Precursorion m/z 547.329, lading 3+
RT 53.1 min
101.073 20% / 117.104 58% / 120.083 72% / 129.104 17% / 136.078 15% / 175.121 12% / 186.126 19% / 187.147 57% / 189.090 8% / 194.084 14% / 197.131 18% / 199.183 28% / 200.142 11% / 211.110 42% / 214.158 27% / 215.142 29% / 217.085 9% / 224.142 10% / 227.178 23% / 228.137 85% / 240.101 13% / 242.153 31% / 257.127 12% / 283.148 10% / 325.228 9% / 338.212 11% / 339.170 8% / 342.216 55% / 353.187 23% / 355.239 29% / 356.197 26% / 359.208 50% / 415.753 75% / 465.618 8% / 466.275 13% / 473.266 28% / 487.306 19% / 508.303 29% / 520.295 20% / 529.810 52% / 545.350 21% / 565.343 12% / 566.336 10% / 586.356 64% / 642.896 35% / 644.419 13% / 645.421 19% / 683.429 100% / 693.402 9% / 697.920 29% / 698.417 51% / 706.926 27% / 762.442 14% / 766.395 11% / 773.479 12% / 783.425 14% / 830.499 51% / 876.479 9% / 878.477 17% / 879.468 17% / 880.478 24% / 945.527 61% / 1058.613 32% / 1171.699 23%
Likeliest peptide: VQQLLIDFPVKPSR, probability 0.99
Modifications: none
Elemental formula: C76H126N20O20
Theoretical neutral mass: 1638.9457 Da
Measured neutral mass: 1638.965 Da
Order not shown by the fragments: V1-Q2, P9-V10, P12-S13
Peak labels:
101.073 20% Q immonium / 117.104 58% ? / 120.083 72% F immonium / 129.104 17% ? / 136.078 15% ? / 175.121 12% y1 / 186.126 19% ? / 187.147 57% ? / 189.090 8% ? / 194.084 14% ? / 197.131 18% internal PV / 199.183 28% internal LL-CO / 200.142 11% a2 / 211.110 42% b2-NH3 / 214.158 27% internal QL-CO / 215.142 29% ? / 217.085 9% ? / 224.142 10% ? / 227.178 23% internal LL / 228.137 85% b2 / 240.101 13% ? / 242.153 31% internal QL / 257.127 12% internal QQ / 283.148 10% ? / 325.228 9% internal PVK / 338.212 11% ? / 339.170 8% b3-NH3 / 342.216 55% y6++ / 353.187 23% ? / 355.239 29% internal QLL / 356.197 26% b3 / 359.208 50% y3 / 415.753 75% y7++ / 465.618 8% ? / 466.275 13% ? / 473.266 28% y8++ / 487.306 19% y4 / 508.303 29% ? / 520.295 20% ? / 529.810 52% y9++ / 545.350 21% ? / 565.343 12% b5-NH3 / 566.336 10% ? / 586.356 64% y10++ / 642.896 35% y11++ / 644.419 13% ? / 645.421 19% ? / 683.429 100% y6 / 693.402 9% ? / 697.920 29% y12-H2O++ / 698.417 51% y12-NH3++ / 706.926 27% y12++ / 762.442 14% y13-NH3++ / 766.395 11% ? / 773.479 12% ? / 783.425 14% ? / 830.499 51% y7 / 876.479 9% ? / 878.477 17% ? / 879.468 17% ? / 880.478 24% ? / 945.527 61% y8 / 1058.613 32% y9 / 1171.699 23% y10

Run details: Sample details: material: bacterial cells; medium: meat simulation medium; time: exponential growth phase. The digesting enzyme was trypsin. The mass spectrometer used was Q Exactive HF-X, with HCD as the fragmentation method.